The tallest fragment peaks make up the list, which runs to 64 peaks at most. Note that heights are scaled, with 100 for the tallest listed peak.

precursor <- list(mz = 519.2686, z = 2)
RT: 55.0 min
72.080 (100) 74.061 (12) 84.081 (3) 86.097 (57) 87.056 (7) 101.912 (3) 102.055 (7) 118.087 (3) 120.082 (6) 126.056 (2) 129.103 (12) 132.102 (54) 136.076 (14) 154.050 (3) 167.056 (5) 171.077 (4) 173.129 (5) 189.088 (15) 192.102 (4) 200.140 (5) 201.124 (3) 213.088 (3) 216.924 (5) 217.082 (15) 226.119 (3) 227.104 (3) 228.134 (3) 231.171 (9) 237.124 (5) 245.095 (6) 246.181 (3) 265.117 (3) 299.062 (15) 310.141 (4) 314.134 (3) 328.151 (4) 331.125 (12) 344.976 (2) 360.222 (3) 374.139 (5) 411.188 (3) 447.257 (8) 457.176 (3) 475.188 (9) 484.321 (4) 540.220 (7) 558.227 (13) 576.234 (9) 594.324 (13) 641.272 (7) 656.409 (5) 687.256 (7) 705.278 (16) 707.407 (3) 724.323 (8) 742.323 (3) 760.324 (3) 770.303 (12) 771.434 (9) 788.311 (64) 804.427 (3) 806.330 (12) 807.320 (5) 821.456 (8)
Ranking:
1) SENLFSNKV (0.99)
Molecular formula: C45H72N12O16
Calculated monoisotopic mass: 1036.5189 Da
Error: +3.6 ppm
Backbone bonds with an ion: 7 of 8
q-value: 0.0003
Species: Homo sapiens
Observed mass: 1036.523 Da
Residues whose order the peaks leave open: S1-E2
Annotated peaks:
| m/z | ion |
|---|---|
| 118.09 | y(1) |
| 246.18 | y(2) |
| 360.22 | y(3) |
| 447.26 | y(4) |
| 594.32 | y(5) |
| 707.41 | y(6) |
| 821.46 | y(7) |
| 217.08 | b(2) |
| 331.13 | b(3) |
| 804.43 | y(7)-NH3 |
| 189.09 | a(2) |
| 72.08 | Imm-V |
| 84.08 | Imm-K-NH3 |
| 86.10 | Imm-L/I |
| 87.06 | Imm-N |
| 102.06 | Imm-E |
| 120.08 | Imm-F |

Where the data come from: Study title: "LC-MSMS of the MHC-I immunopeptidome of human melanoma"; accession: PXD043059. Taxon: Homo sapiens. Tissue or cell lysis in CHAPS buffer, MHC I immunoprecipitation with W6/32 antibody beads, acid elution, C18 stage-tip peptide isolation; nanoLC-MS/MS on Orbitrap (Q Exactive HF / HF-X), positive mode, data-dependent acquisition. The sample: extract: MHC class I immunoprecipitated peptides. The analysis was done without digesting the sample with a protease.